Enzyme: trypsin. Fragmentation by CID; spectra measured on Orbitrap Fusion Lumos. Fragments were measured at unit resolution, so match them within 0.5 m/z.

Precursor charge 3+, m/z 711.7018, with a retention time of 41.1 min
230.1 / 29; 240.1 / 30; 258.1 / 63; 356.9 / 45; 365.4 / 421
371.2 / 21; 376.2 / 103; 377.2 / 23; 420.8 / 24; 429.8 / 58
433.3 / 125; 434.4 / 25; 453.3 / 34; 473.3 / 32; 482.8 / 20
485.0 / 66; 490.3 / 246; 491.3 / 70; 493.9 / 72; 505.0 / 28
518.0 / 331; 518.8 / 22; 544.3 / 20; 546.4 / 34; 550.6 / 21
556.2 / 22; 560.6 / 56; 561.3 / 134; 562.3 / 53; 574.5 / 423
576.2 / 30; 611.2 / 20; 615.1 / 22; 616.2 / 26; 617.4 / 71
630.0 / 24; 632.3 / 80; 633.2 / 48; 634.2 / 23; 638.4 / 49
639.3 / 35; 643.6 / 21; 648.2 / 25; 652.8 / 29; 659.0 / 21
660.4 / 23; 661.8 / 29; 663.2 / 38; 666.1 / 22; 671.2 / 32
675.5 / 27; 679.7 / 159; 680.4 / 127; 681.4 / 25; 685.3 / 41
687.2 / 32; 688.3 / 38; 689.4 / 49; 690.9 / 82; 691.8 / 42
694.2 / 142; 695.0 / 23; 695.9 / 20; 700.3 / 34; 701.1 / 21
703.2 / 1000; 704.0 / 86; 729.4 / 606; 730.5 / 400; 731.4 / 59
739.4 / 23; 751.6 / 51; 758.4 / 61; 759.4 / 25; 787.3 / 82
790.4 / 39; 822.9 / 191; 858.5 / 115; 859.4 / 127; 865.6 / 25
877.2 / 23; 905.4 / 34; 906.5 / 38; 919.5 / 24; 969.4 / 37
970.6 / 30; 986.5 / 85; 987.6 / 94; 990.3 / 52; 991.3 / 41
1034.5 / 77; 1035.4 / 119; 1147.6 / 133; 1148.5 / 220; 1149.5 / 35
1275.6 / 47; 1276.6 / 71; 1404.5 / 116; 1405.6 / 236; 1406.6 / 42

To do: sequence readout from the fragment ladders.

For precursor m/z 711.7018 and charge 3+: neutral mass 2132.084 Da.

y series, reading in from the C-terminus, initial value water plus a proton (19.018):
y1 376.2: +357.2 = K(+229.16)
y2 490.3: +114.1 = N
y3 561.3: +71.0 = A
y4 632.3: +71.0 = A
y5 729.4: +97.1 = P
y6 858.5: +129.1 = E
y7 986.5: +128.0 = Q
MH+ minus the last y ion: 1146.6 = residues not identified by this step

Take a proton (1.007) as the start and read the b series from the N-terminus:
b? 616.2: +615.2 = residues not identified by this step
b? 687.2: +71.0 = A
b? 758.4: +71.2 = A
b? 905.4: +147.0 = a mass that would fit F, or M(+15.99)
b? 1034.5: +129.1 = E
b? 1147.6: +113.1 = L/I
b? 1275.6: +128.0 = Q
b? 1404.5: +128.9 = E

That gives <615.2>AA<147.0>ELQEPAANK(+229.16); these steps do not settle the rest. Leu and Ile weigh the same, so both are written L.

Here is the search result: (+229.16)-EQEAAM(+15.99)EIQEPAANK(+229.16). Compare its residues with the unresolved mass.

Gap 615.2 -> (+229.16)-EQE (615.307)
Gap 147.0 -> M(+15.99) (147.035)
Calculated mass 2132.083 Da; observed 2132.084 Da.

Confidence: 99%
Peak assignments: y1 = 376.2 | y2 = 490.3 | y3 = 561.3 | y4 = 632.3 | y5 = 729.4 | y5^2 = 365.4 | y6 = 858.5 | y7 = 986.5 | y7^2 = 493.9 | y10^2 = 688.3 | b3 = 616.2 | b4 = 687.2 | b5 = 758.4 | b6 = 905.4 | b7 = 1034.5 | b7^2 = 518.0 | b8 = 1147.6 | b8^2 = 574.5 | b9 = 1275.6 | b10 = 1404.5 | b10^2 = 703.2 | b12^2 = 787.3 | y2-NH3 = 473.3 | y3-NH3 = 544.3 | y10-H2O^2 or y10-NH3^2 = 679.7 | y1 iso1 = 377.2 | y2 iso1 = 491.3 | y3 iso1 = 562.3